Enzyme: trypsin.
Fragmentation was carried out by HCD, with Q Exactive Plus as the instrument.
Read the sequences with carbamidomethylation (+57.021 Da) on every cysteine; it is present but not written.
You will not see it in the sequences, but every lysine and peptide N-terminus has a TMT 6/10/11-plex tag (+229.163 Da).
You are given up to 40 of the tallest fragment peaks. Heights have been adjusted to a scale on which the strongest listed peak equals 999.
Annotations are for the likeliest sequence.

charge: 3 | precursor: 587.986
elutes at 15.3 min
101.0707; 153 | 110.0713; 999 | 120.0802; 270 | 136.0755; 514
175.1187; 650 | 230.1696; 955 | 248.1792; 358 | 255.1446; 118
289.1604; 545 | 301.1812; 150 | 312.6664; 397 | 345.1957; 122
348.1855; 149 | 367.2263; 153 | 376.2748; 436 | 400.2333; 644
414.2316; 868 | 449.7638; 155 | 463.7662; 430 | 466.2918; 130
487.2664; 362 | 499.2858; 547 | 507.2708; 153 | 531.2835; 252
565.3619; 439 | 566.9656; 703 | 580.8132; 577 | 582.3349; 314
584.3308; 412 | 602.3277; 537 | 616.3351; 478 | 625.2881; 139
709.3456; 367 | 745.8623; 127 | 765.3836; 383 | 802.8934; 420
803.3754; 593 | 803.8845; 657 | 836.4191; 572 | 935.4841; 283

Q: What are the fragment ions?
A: 230.1696 is whole tag; 414.2316 is b5++; 175.1187 is y1+; 580.8132 is b8++; 836.4191 is y7+; 499.2858 is b7++; 289.1604 is y2+; 602.3277 is y5+; 136.0755 is Imm-Y; 616.3351 is b9++; 463.7662 is b6++; 584.3308 is b3-NH3+; 765.3836 is y6+; 935.4841 is y8+; 531.2835 is y4+; 301.1812 is b3++

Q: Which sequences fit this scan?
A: RTNPEVAYALENR (prob. 0.99)

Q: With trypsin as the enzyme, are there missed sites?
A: n = 1; after R1.

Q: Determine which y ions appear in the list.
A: y1, y2, y4, y5, y6, y7 and y8.